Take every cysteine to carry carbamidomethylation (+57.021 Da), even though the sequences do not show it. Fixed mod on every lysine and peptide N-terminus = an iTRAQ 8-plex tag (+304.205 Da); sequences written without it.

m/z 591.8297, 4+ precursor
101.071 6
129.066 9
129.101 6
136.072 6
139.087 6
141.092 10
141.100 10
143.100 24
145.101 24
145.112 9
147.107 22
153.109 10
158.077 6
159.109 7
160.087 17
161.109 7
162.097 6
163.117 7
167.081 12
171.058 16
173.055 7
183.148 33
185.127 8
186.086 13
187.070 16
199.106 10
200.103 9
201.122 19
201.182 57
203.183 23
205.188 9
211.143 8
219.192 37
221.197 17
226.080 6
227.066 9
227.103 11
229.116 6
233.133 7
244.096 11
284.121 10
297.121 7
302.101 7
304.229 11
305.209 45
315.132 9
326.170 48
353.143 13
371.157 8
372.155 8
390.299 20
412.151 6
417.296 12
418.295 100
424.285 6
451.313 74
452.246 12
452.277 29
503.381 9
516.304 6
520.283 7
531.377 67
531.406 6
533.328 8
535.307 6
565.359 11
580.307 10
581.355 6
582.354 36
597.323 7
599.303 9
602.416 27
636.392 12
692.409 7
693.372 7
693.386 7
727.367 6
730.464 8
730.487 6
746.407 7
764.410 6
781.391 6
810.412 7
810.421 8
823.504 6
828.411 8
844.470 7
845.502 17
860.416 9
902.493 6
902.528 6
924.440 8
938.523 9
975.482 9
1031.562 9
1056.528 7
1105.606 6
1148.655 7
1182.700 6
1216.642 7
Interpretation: ILAQDGEGQPIDIQMK
How sure: confident
Could also be: none found
PTMs: only the fixed ones
Molecular formula: C89[13C]14H174N26[15N]2O32S
Share of listed intensity explained: 36%
From protein: Filamin-B (Flnb, Q80X90)
Taxon: Mus musculus
Neutral mass: 2363.290 Da
Ions assigned: Imm-Q = 101.07; tag ion = 305.21; PID internal = 326.17; a1 = 390.30; b1 = 418.30; y1 = 451.31; a2 = 503.38; b2 = 531.38; y2 = 582.35; b3 = 602.42; y3-NH3 = 693.39; b4 = 730.49; y4 = 823.50; b5 = 845.50; b6 = 902.53; y5 = 938.52; b7 = 1031.56; y7 = 1148.66; b9 = 1216.64

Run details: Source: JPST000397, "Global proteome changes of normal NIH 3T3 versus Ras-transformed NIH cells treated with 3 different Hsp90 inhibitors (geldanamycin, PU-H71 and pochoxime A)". Sample species: Mus musculus. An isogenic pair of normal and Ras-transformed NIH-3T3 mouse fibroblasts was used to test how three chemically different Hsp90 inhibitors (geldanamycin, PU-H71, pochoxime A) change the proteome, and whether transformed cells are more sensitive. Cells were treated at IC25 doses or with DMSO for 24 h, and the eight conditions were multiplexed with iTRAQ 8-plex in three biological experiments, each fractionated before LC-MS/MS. Sample details: material: cultured fibroblast cells; time: 24 h treatment; medium: DMEM with 10% fetal bovine serum; mixed in run: normal NIH-3T3 and Ras-transformed NIH-3T3 cells treated with vehicle (DMSO), geldanamycin, PU-H71 or pochoxime A. Cleavage enzyme: trypsin. For these measurements the instrument was TripleTOF 5600.